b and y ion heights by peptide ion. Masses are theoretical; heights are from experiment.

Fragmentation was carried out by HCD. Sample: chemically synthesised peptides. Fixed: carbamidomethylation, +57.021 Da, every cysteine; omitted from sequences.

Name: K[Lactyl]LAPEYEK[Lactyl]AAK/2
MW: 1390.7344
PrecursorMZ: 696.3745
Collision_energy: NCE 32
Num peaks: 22
147.113 27 y1
218.150 7 y2
289.187 6 y3
314.207 54 b2
385.245 85 b3
391.208 2 y6^2
452.227 2 b7^2
482.297 1 b4
489.303 9 y4
504.256 31 y8^2
539.774 7 y9^2
611.340 1 b5
618.346 5 y5
623.322 1 b10^2
774.403 1 b6
781.409 14 y6
903.446 3 b7
910.452 4 y7
1007.504 100 y8
1078.542 76 y9
1103.562 2 b8
1191.626 15 y10

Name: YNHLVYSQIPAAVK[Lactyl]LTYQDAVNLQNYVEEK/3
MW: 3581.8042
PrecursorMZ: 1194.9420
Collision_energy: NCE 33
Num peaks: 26
147.113 35 y1
276.155 19 y2
405.198 18 y3
415.172 26 b3
504.266 20 y4
528.257 38 b4
627.325 53 b5
667.330 18 y5
679.349 11 b12^2
781.373 36 y6
790.388 21 b6
877.420 16 b7
909.431 22 y7
1005.479 44 b8
1022.515 16 y8
1118.563 100 b9
1136.558 56 y9
1235.627 19 y10
1306.664 19 y11
1357.690 13 b12
1421.691 27 y12
1456.758 23 b13
1458.748 11 b25^2
1549.749 13 y13
1712.813 11 y14
1813.860 10 y15

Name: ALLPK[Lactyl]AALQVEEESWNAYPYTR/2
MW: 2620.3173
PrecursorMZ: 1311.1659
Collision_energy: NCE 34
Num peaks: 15
175.119 33 y1
185.128 26 b2
439.230 8 y3
536.283 100 y4
699.346 21 y5
737.456 8 b7
884.426 19 y7
1070.505 14 y8
1157.537 26 y9
1286.580 11 y10
1415.623 17 y11
1544.665 36 y12
1643.734 15 y13
1771.792 9 y14
1884.876 11 y15